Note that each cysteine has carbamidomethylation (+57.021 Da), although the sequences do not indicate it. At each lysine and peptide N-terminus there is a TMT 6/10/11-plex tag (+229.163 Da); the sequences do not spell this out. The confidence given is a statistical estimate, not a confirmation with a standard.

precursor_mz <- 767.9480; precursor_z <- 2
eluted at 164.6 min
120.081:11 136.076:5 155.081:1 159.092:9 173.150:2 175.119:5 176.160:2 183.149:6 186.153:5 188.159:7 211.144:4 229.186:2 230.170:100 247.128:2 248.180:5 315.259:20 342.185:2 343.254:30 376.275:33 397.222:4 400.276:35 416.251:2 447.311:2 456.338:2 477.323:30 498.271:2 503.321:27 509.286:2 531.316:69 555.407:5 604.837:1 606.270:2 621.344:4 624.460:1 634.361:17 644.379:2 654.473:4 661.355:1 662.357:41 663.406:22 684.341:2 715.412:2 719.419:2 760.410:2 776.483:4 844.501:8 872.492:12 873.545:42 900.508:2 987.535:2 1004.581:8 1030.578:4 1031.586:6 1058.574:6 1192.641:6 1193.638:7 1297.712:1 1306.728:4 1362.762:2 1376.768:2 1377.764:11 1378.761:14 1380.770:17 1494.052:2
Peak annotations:
ion	m/z
y1 +K	376.275
y2 +T	477.323
y3 +W	663.406
y4 +L	776.483
y5 +P	873.545
y6 +M	1004.581
y8 +GM	1192.641
b1 +L	343.254
b2 +G	400.276
b3 +M	531.316
b4 +M	662.357
b6 +PL	872.492
b7 +W	1058.574
a1	315.259
a3	503.321
a4	634.361
a6	844.501
a7	1030.578
PL-CO internal	183.149
PL internal	211.144
MPL internal	342.185
PLW internal	397.222
PLWT internal	498.271
immonium W	159.092
intact tag	230.170
y8 13C	1193.638
Proposed peptide: LGMMPLWTK, 99%
Chemical formula: C66[13C]8H121N13[15N]2O15S2; Bonds covered: 8 of 8; Source protein: Large ribosomal subunit protein uL3m (MRPL3, P09001); Residues the ladder does not order: none

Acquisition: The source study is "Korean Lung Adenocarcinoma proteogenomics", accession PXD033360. This one is from Homo sapiens. Sample conditions: material: lung tissue; clinical group: never-smoker lung adenocarcinoma without EGFR or ALK alteration; extract: tryptic peptides, high-pH reversed-phase fraction, global proteome; fraction: 10. Digestion protease: trypsin. Mass spectrometer: Q Exactive. Fragmentation method: HCD.